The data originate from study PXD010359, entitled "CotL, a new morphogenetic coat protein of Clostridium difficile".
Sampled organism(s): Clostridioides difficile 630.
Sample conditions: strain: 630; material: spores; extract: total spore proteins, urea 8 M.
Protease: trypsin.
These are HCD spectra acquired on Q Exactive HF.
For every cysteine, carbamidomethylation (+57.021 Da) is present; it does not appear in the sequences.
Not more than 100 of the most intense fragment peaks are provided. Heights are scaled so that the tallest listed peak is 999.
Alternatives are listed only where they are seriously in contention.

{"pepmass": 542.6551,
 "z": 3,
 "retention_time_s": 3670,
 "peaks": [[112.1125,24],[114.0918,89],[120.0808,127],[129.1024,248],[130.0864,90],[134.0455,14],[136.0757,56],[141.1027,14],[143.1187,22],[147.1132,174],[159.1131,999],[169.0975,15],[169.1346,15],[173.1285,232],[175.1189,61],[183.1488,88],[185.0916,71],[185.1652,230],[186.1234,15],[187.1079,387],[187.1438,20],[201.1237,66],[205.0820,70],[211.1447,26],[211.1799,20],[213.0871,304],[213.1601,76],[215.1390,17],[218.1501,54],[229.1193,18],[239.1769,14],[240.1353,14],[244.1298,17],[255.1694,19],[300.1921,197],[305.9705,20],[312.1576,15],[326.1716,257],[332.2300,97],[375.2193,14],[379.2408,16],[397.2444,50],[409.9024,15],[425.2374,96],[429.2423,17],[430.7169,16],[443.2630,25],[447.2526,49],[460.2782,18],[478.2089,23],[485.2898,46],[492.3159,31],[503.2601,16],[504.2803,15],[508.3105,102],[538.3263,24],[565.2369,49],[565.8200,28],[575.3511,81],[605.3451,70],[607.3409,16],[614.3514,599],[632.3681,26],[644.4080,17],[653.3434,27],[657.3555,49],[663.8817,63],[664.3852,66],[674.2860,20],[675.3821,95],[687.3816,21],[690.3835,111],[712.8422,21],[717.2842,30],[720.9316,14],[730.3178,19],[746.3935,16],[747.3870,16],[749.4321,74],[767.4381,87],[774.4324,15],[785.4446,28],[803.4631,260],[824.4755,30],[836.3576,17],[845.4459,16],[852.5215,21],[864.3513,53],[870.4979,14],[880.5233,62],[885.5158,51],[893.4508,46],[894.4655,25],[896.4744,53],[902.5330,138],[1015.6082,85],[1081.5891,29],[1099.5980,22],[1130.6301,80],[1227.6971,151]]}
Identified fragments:
y1 147.1132
y3 332.2300
y4 447.2526
y5 575.3511
y6 690.3835
y7 803.4631
y8 902.5330
y9 1015.6082
y9^2+ 508.3105
y10 1130.6301
y10^2+ 565.8200
y11 1227.6971
y11^2+ 614.3514
y12^2+ 663.8817
b2 187.1079
b3 300.1921
y1-H2O 129.1024
y1-NH3 130.0864
y4-H2O 429.2423
y7-H2O 785.4446
y11-H2O^2+ 605.3451
b2-H2O 169.0975
a2 159.1131
int. PD-CO 185.0916
int. VL-CO 185.1652
int. GK 186.1234
int. DL-CO 201.1237
int. PD 213.0871
int. VL 213.1601
int. DL 229.1193
int. DK 244.1298
int. VPD 312.1576
int. PDL 326.1716
int. LVPD 425.2374
int. PDLVL 538.3263
y12^2+ isotope 664.3852
Assignment: SVLVPDLVLDKDGKK
Confidence: 99%
Modified residues: none
Molecular formula: C73H128N18O23
Theoretical neutral mass: 1624.9400 Da
Precursor error: +2.1 ppm
Intensity explained: 69%
Bond coverage: 12 of 14
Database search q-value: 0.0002
Taxon: Clostridioides difficile
Residues whose order the peaks leave open: S1-V2, G13-K14